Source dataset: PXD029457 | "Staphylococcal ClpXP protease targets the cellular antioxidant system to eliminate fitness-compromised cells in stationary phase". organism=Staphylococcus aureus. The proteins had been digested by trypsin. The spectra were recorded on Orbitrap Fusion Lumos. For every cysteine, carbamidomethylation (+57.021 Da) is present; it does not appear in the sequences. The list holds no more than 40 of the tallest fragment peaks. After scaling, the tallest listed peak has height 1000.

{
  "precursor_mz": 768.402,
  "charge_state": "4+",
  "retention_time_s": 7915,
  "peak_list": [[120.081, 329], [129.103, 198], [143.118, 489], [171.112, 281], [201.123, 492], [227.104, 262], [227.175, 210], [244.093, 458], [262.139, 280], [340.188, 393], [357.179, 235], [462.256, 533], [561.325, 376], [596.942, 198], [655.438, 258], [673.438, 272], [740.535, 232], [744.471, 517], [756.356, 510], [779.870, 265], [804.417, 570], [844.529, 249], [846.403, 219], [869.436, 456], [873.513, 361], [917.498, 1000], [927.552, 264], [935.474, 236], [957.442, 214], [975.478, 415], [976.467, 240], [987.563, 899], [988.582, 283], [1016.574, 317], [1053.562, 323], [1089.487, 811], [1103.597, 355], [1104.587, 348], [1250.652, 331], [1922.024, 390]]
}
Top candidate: AVENVNEIIAPEIIEGEFSVLDQVSIDK
Assignment confidence: 90%
Modified residues: none; Elemental formula: C136H220N32O48; Calculated mass: 3069.5758 Da; Cleavages seen: 12 of 27; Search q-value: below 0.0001; Order taken from the database: A1-V2, E3-E7, I9-A10, P11-E17, D22-Q23, S25-I26, D27-K28
Fragment assignments:
m/z 917.498: y(8)
m/z 804.417: y(7)
m/z 462.256: y(4)
m/z 756.356: b(7)
m/z 201.123: internal-SI
m/z 143.118: a(2)
m/z 244.093: internal-EN
m/z 869.436: b(8)
m/z 340.188: internal-PEI
m/z 561.325: y(5)
m/z 1103.597: y(10)
m/z 1250.652: y(11)
m/z 120.081: imm F
m/z 1053.562: b(10)
m/z 1016.574: y(9)
m/z 171.112: b(2)
m/z 262.139: y(2)
m/z 227.104: internal-PE
m/z 357.179: internal-NEI
m/z 227.175: internal-II
m/z 129.103: y(1)-H2O